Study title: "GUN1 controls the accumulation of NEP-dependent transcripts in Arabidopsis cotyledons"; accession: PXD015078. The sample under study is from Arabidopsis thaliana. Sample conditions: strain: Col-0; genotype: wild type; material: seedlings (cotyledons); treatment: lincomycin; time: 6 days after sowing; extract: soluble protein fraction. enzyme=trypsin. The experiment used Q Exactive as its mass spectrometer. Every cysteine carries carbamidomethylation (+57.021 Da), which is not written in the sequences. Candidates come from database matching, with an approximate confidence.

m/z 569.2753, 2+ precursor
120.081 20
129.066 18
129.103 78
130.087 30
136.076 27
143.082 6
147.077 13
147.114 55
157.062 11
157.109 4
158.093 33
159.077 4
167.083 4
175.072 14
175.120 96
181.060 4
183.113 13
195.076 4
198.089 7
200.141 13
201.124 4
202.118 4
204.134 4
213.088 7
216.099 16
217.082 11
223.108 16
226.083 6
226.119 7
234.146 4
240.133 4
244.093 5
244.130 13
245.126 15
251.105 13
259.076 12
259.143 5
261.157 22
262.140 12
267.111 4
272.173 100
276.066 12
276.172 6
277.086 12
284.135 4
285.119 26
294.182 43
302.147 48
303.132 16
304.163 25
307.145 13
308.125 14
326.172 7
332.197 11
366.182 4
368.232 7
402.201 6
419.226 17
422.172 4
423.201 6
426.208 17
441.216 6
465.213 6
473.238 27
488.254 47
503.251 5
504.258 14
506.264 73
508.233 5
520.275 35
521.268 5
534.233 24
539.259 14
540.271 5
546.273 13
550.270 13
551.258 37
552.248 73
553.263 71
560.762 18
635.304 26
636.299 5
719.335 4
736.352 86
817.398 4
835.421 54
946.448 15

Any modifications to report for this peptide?
No, nothing to report.

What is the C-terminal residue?
It is lysine (K).

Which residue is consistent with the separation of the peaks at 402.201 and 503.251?
For a gap of 101.050, the match is threonine (T), with residue mass 101.048.

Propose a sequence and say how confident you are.
SSQVTDTSANK (very high)

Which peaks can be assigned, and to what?
y7+: 736.352
y1-H2O+: 129.103
y1+: 147.114
y8+: 835.421
y5+: 520.275
y1-NH3+: 130.087
y9-H2O++: 473.238
y6+: 635.304
b3-H2O+: 285.119
y2+: 261.157
p-NH3++: 560.762
y4+: 419.226
b3+: 303.132
y9-NH3+: 946.448
b2+: 175.072
a2+: 147.077
y2-NH3+: 244.130
b2-H2O+: 157.062
y3+: 332.197
b4+: 402.201
b5+: 503.251

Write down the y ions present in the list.
y1, y2, y3, y4, y5, y6, y7 and y8.

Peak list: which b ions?
b2, b3, b4 and b5.

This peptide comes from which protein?
Exocyst complex component SEC5A (SEC5A, Q8S3U9), residues 552 to 562; number of other genes with the same peptide: 3.